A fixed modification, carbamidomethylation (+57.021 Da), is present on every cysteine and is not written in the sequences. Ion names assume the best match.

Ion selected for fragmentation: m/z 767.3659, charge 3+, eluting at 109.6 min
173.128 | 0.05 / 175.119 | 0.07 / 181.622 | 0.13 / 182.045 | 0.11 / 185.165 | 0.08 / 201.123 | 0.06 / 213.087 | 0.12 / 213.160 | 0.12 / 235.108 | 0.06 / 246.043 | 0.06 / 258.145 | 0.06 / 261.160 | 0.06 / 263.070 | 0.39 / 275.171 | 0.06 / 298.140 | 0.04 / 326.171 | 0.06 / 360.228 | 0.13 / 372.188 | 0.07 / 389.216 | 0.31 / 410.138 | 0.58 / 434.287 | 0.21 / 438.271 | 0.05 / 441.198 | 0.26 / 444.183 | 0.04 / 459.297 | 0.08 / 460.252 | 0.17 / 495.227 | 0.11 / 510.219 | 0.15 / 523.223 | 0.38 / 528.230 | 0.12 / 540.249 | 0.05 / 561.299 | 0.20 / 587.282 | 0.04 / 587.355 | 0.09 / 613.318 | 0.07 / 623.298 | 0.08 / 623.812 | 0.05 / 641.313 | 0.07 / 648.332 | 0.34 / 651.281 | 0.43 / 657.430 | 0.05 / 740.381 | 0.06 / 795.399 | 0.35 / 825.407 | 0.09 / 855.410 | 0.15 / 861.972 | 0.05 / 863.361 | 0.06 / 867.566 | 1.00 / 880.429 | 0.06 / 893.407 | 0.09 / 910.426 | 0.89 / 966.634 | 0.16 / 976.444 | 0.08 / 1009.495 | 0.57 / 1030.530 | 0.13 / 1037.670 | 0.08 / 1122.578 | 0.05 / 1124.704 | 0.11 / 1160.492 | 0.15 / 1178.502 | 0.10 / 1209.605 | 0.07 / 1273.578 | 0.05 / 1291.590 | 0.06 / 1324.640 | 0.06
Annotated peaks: y2 275.171; y3 389.216; y4 460.252; y5 561.299; y6 648.332; y7 795.399; y8 910.426; y9 1009.495; y10 1122.578; y11 1209.605; y12 1324.640; y15²⁺ 825.407; b2 263.070; b3 410.138; b4 523.223; b5 651.281; b7 863.361; b8 976.444; b10 1178.502; b11 1291.590; y2-NH3 258.145; y3-NH3 372.188; y8-NH3 893.407; y16-H2O²⁺ 880.429; b5-CH4SO 587.282; b10-H2O 1160.492; b11-H2O 1273.578; a4 495.227; internal-SL-CO 173.128; internal-SL 201.123; internal-PD 213.087; internal-FS 235.108; internal-FL 261.160; internal-PDL 326.171; internal-PDLD 441.198; internal-PDLDS 528.230; internal-PDLDSL 641.313
Best match: DM[+15.9949]FLQPDLDSLVDFSTANQK (confidence 99%)
Theoretical neutral mass: 2299.0678 Da; Intensity explained: 66%; Bonds covered: 16 of 19; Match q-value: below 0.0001; Protein: Myb-binding protein 1A isoform X3 (Mybbp1a, A0A9J7GDD4); Protein positions: 411-430; Species: Cricetulus griseus
Probable second peptide in the scan: VIFVQGGGSGQFSAVPLNLIGLK (3+), giving b2 213.160; b3 360.228; b4 459.297; b5 587.355; y6 657.430; y8 867.566; y9 966.634; b11 1030.530; y10 1037.670; y11 1124.704

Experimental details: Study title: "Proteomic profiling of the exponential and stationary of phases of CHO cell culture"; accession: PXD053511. Source species: Cricetulus griseus. A non-antibody-producing CHO-K1GS cell line was grown in shake flasks to compare the proteome of exponential and stationary growth phases. Cells were harvested at 96 h (exponential, n = 4 flasks) and at 168 h (stationary, n = 4 flasks) after seeding. Recorded for this sample: strain: CHO-K1GS (non-antibody producing); material: cell pellet; medium: CD FortiCHO with 4 mM L-glutamine; treatment: cycloheximide before harvest; dose: 100 µg/ml for 5 min; time: 96 h (exponential phase). The sample was digested using trypsin. The instrument in this experiment was Orbitrap Eclipse; ions were fragmented by HCD.